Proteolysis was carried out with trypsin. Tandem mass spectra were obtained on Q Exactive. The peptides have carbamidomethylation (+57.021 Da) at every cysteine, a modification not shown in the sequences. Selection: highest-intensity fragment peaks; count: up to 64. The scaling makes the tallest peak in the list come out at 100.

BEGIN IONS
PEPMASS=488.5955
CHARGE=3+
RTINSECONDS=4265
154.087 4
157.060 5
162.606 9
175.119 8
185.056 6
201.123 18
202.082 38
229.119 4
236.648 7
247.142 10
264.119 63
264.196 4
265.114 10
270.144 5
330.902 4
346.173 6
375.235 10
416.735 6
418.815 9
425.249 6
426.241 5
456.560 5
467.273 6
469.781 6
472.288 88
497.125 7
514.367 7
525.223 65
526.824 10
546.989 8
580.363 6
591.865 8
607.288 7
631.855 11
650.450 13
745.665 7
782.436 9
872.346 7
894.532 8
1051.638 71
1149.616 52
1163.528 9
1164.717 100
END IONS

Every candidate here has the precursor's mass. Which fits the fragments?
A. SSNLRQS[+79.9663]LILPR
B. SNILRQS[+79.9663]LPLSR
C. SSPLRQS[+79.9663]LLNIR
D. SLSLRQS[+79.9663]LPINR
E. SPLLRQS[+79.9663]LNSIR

B.

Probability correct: 0.99
Peak assignments:
y1 175.119
b2-NH3 185.056
int. LS 201.123
b2 202.082
y4++ 236.648
y3 375.235
y8-H3PO4++ 469.781
y4 472.288
y10++ 631.855
y9-H3PO4 1051.638
y9 1149.616
y10-H3PO4 1164.717